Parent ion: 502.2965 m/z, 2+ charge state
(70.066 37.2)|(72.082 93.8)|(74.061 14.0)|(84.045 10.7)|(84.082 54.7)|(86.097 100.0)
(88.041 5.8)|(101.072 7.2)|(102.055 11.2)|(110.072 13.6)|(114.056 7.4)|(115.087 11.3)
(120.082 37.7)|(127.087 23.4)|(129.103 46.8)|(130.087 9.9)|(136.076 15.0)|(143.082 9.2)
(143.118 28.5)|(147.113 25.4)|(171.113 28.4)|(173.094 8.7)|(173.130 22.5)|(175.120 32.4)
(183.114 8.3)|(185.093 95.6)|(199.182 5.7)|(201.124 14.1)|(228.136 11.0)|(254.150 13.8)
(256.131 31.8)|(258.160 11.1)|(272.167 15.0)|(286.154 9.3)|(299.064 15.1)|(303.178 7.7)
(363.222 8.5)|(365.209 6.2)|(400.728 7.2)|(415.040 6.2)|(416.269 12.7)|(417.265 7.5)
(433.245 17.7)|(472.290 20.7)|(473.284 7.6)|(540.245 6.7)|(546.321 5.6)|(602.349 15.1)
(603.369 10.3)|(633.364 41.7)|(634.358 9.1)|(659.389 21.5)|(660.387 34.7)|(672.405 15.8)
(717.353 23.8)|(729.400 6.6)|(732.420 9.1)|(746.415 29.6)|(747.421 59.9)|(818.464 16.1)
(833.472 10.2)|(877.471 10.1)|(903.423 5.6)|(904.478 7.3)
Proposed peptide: no reliable match
Observed mass: 1002.578 Da

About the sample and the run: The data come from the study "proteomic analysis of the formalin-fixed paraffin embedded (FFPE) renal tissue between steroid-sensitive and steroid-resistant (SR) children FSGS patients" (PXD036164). Sample species: Homo sapiens. FFPE sections deparaffinized (xylene, ethanol series), lysed/reduced/alkylated at 99°C, trypsin digested, C18 desalted; EASY-nLC 1200 C18 75 min gradient on Q Exactive HF-X, DDA, HCD. Sample conditions: material: kidney biopsy, formalin-fixed paraffin-embedded; clinical group: focal segmental glomerulosclerosis (children). Cleaved with trypsin. Acquired with HCD fragmentation.